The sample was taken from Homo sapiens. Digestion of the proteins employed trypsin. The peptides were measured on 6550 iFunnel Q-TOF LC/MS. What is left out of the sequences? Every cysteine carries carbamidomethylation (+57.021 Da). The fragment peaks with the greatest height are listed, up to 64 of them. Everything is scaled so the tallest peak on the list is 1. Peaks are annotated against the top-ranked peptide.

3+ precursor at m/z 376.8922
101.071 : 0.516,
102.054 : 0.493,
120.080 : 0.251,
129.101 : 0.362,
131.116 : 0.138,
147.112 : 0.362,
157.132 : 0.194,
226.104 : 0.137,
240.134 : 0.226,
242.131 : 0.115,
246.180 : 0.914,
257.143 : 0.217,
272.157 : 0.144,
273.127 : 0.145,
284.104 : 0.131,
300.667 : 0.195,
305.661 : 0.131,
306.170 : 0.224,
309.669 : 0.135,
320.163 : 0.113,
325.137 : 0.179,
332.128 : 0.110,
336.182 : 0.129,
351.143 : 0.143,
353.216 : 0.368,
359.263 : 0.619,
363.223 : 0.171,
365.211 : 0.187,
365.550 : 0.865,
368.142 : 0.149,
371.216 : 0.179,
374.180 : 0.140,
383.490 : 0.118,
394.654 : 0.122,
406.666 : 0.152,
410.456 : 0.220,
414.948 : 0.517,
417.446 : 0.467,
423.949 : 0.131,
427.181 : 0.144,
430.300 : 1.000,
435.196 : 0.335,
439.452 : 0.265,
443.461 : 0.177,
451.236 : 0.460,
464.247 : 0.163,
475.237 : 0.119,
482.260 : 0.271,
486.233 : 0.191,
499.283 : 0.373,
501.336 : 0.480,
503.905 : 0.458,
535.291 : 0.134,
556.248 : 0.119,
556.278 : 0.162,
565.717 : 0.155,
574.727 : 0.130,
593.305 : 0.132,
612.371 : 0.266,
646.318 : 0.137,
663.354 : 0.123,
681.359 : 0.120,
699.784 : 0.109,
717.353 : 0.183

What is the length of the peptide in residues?
Residue count: 10.

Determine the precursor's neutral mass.
It comes to 1127.655 Da, via (m/z − 1.00728) × 3.

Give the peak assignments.
147.112  y1
246.180  y2
359.263  y3
430.300  y4
501.336  y5
129.101  y1-H2O
612.371  y6-NH3
240.134  b2-H2O
353.216  b3-H2O
482.260  b4-H2O
305.661  b5-H2O++
681.359  b6-H2O
102.054  a1
371.216  precursor-NH3+++
499.283  int. KLEQ
101.071  immonium Q

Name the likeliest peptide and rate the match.
EKLEQAAIVK (confidence 99%)

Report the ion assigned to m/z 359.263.
The peak at m/z 359.263 is y3: the last 3 residues (IVK), charge 1+.

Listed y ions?
y1, y2, y3, y4 and y5.